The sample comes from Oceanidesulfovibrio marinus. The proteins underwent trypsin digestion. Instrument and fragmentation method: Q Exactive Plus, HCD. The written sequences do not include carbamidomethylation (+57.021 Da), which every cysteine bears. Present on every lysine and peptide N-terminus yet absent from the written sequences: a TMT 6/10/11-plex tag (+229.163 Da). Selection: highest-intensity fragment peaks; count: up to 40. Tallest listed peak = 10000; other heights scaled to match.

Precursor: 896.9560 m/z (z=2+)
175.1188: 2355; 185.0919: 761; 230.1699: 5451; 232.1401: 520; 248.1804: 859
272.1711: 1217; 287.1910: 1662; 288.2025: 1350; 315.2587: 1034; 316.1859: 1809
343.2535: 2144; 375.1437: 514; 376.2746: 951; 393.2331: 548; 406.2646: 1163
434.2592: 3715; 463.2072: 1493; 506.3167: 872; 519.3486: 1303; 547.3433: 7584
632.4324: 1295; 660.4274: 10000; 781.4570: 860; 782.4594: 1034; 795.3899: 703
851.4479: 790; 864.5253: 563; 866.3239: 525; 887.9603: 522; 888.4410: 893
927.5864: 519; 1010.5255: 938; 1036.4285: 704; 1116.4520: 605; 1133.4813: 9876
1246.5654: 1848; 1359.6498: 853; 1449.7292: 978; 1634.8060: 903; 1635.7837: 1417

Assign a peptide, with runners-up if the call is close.
GFLLPGLNCEACGR
Match confidence: 99%

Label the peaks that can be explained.
175.1188 [y1], 230.1699 [cleaved tag], 232.1401 [y2], 287.1910 [b1], 375.1437 [y3-NH3], 406.2646 [a2], 434.2592 [b2], 463.2072 [y4], 519.3486 [a3], 547.3433 [b3], 632.4324 [a4], 660.4274 [b4], 866.3239 [y7], 888.4410 [precursor-NH3++], 927.5864 [b7], 1036.4285 [y9], 1116.4520 [y10-NH3], 1133.4813 [y10], 1246.5654 [y11], 1359.6498 [y12]

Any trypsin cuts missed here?
It has none.

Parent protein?
Molybdopterin-guanine dinucleotide biosynthesis protein MobB (DQK91_14545, A0A6P1ZEX9), residues 149 to 162.